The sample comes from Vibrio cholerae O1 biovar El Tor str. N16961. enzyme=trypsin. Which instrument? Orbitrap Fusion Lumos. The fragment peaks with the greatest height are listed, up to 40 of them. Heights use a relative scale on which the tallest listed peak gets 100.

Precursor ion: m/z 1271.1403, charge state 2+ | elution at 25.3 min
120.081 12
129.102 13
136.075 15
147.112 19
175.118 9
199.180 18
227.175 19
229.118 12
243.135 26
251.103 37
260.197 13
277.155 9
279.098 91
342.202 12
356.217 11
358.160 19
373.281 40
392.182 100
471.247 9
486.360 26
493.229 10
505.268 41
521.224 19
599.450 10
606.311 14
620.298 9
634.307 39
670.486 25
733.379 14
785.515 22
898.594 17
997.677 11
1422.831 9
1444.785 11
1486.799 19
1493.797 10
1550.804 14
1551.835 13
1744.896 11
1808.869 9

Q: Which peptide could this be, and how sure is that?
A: DYILEVEEGSDM(ox)M(ox)VLDALILLK
Assignment confidence: 99%
Next best: none

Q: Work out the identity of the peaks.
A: y_1-H2O at 129.102; Imm-Y at 136.075; y_1 at 147.112; int. IL-CO at 199.180; int. IL at 227.175; int. EV at 229.118; int. LE at 243.135; a_2 at 251.103; y_2 at 260.197; int. YI at 277.155; b_2 at 279.098; int. LEV at 342.202; int. ILE at 356.217; int. EVE at 358.160; y_3 at 373.281; b_3 at 392.182; int. LEVE at 471.247; y_4 at 486.360; b_4 at 505.268; y_5 at 599.450; a_5 at 606.311; b_5 at 634.307; y_6 at 670.486; b_6 at 733.379; y_7 at 785.515; y_8 at 898.594; y_9 at 997.677; y_13 at 1493.797; y_14 at 1550.804; y_16-CH4SO at 1744.896

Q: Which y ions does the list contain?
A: y1, y2, y3, y4, y5, y6, y7, y8, y9, y13 and y14.

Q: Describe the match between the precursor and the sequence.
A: The error is +0.7 ppm relative to the theoretical m/z of 1271.1393.

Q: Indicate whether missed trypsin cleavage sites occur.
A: The peptide contains none.

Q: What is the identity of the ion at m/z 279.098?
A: The m/z 279.098 peak is b_2, meaning the first 2 residues (DY), charge 1+.